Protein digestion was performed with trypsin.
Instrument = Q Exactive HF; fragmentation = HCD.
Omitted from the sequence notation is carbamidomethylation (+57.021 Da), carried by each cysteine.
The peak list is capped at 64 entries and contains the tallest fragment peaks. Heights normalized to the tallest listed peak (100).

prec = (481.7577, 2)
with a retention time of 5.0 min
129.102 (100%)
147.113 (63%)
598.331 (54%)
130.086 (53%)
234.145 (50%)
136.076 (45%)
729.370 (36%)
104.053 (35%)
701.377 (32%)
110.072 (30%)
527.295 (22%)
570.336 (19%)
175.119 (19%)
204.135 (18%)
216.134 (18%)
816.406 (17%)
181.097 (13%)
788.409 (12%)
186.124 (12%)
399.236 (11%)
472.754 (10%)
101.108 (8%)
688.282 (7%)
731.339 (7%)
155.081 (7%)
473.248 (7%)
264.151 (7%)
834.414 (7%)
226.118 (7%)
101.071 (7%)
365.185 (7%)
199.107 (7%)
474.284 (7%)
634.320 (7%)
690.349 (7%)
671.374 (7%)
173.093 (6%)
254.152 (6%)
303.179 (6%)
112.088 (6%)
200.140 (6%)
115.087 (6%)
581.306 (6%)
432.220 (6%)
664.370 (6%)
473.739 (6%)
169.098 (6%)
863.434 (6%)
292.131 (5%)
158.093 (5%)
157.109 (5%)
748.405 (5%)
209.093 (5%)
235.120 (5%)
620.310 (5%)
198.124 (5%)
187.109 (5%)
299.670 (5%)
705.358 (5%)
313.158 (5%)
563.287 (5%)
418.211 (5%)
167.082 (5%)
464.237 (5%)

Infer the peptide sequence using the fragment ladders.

Precursor (2+) at m/z 481.7577: neutral mass 961.501 Da.

We read the y series from the C-terminus, starting from water plus a proton (19.018):
y1 147.113: +128.095 = K
y2 234.145: +87.032 = S
y3 365.185: +131.040 = M
From the last y ion to the whole peptide (MH+): 597.32 = a gap (residues unknown)

b ladder, read from the N-terminal end, beginning with a proton (1.007):
b ion 399.236: +398.229 = a gap (residues unknown)
b ion 527.295: +128.059 = Q
b ion 598.331: +71.036 = A
b ion 729.370: +131.039 = M
b ion 816.406: +87.036 = S
From the last b ion to the whole peptide (MH+, less water): 128.09 = K

Putting the steps together: {398.229}QAMSK. This is not a full sequence.

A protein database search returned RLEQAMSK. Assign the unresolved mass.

- RLE: calculated 398.228, observed 398.229
Calculated mass 961.502 Da; observed 961.501 Da.

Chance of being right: 0.99
Fragment assignments: y1-H2O at 129.102, y1 at 147.113, b5 at 598.331, y1-NH3 at 130.086, y2 at 234.145, b6 at 729.370, M immonium at 104.053, a6 at 701.377, b4 at 527.295, a5 at 570.336, y2-H2O at 216.134, b7 at 816.406, a7 at 788.409, b3 at 399.236, precursor-H2O++ at 472.754, K immonium at 101.108, precursor-NH3++ at 473.248, b4++ at 264.151, Q immonium at 101.071, y3 at 365.185, R-NH3 immonium at 112.088, b5-NH3 at 581.306, b5++ at 299.670, y4-H2O at 418.211